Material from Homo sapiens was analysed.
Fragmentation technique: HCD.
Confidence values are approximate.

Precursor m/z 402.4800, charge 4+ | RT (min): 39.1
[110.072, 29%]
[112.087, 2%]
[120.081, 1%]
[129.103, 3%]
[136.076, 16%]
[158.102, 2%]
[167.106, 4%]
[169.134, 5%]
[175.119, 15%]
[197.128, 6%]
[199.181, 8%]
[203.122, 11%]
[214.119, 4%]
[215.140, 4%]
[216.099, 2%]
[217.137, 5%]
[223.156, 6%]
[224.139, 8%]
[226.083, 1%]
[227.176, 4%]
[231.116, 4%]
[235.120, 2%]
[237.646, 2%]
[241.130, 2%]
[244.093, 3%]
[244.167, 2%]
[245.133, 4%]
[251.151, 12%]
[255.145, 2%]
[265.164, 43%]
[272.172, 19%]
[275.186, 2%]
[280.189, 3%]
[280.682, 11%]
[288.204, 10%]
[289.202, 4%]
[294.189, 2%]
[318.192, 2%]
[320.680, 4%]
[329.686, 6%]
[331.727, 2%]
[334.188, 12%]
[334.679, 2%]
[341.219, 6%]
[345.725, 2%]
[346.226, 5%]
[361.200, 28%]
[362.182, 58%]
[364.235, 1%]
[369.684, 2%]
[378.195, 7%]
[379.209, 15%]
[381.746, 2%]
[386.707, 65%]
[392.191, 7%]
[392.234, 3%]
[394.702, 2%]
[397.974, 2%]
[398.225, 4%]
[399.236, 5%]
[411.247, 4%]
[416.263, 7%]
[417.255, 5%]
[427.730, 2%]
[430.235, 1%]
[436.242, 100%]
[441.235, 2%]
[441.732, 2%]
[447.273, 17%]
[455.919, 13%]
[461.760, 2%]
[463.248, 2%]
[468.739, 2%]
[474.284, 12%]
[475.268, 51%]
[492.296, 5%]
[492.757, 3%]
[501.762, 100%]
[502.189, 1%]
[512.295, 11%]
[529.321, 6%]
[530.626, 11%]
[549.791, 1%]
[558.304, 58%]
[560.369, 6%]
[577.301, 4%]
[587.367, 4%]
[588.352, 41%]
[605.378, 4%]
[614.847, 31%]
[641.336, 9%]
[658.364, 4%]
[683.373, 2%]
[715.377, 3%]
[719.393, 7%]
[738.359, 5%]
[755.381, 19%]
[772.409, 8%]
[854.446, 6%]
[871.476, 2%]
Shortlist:
1) QLHLLMVNETRPR (strong)
Calculated mass: 1605.8773 Da
Precursor error: +8.4 ppm
Cleavages seen: 10 of 12
Protein match: Diphthine methyltransferase (DPH7, Q9BTV6)
Location: 172-184
Organism: Homo sapiens
Observed mass: 1605.891 Da
Stretches of unproven order: Q1-L2, T10-R11
Peak assignments:
175.119  y1
272.172  y2
529.321  y4
265.164  y4 2+
658.364  y5
329.686  y5 2+
772.409  y6
386.707  y6 2+
871.476  y7
436.242  y7 2+
501.762  y8 2+
558.304  y9 2+
614.847  y10 2+
683.373  y11 2+
455.919  y11 3+
379.209  b3
492.296  b4
605.378  b5
475.268  b8 2+
255.145  y2-NH3
411.247  y3-NH3
512.295  y4-NH3
641.336  y5-NH3
320.680  y5-H2O 2+
755.381  y6-NH3
378.195  y6-NH3 2+
854.446  y7-NH3
427.730  y7-NH3 2+
492.757  y8-H2O 2+
549.791  y9-NH3 2+
224.139  b2-H2O
361.200  b3-H2O
362.182  b3-NH3
474.284  b4-H2O
237.646  b4-H2O 2+
587.367  b5-H2O
588.352  b5-NH3
294.189  b5-H2O 2+
719.393  b6-NH3
397.974  prec-H2O 4+
398.225  prec-NH3 4+
199.181  int(LL-CO)
203.122  int(MV-CO)
214.119  int(VN)
216.099  int(NE-CO)
217.137  int(LM-CO)
223.156  int(LH-CO)
226.083  int(NE-H2O)
227.176  int(LL)
231.116  int(MV)
244.093  int(NE)
245.133  int(LM)
251.151  int(LH)
364.235  int(LHL)
110.072  imm. H
112.087  imm. R-NH3